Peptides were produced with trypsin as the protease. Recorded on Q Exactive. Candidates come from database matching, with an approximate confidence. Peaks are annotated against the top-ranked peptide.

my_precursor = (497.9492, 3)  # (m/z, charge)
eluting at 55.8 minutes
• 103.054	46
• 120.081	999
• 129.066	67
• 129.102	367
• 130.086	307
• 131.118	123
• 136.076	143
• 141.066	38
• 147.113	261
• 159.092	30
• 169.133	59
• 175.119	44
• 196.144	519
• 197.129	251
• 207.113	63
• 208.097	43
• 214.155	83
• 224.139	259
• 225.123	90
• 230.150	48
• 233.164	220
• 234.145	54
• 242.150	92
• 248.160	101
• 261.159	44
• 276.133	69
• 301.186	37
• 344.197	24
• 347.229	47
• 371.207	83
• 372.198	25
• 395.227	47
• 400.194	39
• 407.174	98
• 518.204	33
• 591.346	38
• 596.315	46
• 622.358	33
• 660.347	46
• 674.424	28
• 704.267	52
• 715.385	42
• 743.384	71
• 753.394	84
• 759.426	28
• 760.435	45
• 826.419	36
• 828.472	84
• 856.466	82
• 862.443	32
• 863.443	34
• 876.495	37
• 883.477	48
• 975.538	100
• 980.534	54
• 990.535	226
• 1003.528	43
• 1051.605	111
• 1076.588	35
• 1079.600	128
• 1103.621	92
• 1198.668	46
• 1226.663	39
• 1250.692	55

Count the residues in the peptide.
It has 12 residues.

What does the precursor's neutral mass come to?
Result 1490.826 Da; calc: (m/z − 1.00728) × 3.

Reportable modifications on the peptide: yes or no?
No modification to report.

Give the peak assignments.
{"147.113": "y1+", "248.160": "y2+", "395.227": "y3+", "591.346": "y5+", "876.495": "y7+", "990.535": "y8+", "1103.621": "y9+", "1250.692": "y10+", "242.150": "b2+", "129.102": "y1-H2O+", "130.086": "y1-NH3+", "230.150": "y2-H2O+", "224.139": "b2-H2O+", "225.123": "b2-NH3+", "371.207": "b3-H2O+", "883.477": "b7-H2O+", "980.534": "b8-H2O+", "1079.600": "b9-H2O+", "1226.663": "b10-H2O+", "214.155": "a2+", "169.133": "int PV-CO", "197.129": "int PV", "233.164": "int LF-CO", "261.159": "int LF", "344.197": "int PVF", "400.194": "int NER", "120.081": "Imm-F"}

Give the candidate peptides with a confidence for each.
QLFINERPVFTK
Certainty: almost certain
Runners-up: none in contention

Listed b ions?
b2.